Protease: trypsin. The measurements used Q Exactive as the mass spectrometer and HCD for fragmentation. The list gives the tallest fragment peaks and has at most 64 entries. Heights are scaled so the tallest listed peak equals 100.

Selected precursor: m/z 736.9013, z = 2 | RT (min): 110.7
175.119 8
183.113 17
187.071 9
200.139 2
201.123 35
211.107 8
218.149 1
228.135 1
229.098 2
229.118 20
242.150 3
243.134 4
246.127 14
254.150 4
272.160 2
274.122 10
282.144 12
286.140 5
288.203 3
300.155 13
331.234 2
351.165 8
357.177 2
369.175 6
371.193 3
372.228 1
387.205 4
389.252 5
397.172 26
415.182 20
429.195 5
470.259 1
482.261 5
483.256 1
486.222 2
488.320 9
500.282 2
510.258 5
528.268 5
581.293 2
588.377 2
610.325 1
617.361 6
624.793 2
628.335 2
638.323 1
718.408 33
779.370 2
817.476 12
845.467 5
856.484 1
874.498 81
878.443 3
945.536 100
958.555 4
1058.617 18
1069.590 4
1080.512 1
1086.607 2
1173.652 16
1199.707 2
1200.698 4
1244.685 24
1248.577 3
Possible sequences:
* EVADIAGVTEVTIR | confident, 99%
Chemical formula: C63H109N17O23; Calculated mass: 1471.7882 Da; Mass error: -0.1 ppm; Bond coverage: 12 of 13; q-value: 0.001; Observed mass: 1471.788 Da; Residues the ladder does not order: E1-V2
Peaks accounted for: 945.536 [y(9)] | 874.498 [y(8)] | 201.123 [a(2)] | 718.408 [y(6)] | 397.172 [b(4)-18] | 1244.685 [y(12)] | 415.182 [b(4)] | 229.118 [b(2)] | 1058.617 [y(10)] | 1173.652 [y(11)] | 300.155 [b(3)] | 282.144 [b(3)-18] | 817.476 [y(7)] | 488.320 [y(4)] | 187.071 [internal AD] | 211.107 [b(2)-18] | 175.119 [y(1)] | 617.361 [y(5)] | 286.140 [internal VAD] | 510.258 [b(5)-18] | 389.252 [y(3)] | 528.268 [b(5)] | 288.203 [y(2)] | 371.193 [internal ADIA] | 242.150 [internal IAG] | 357.177 [internal DIAG] | 272.160 [a(3)] | 581.293 [b(6)-18] | 228.135 [internal AGV] | 856.484 [y(8)-18]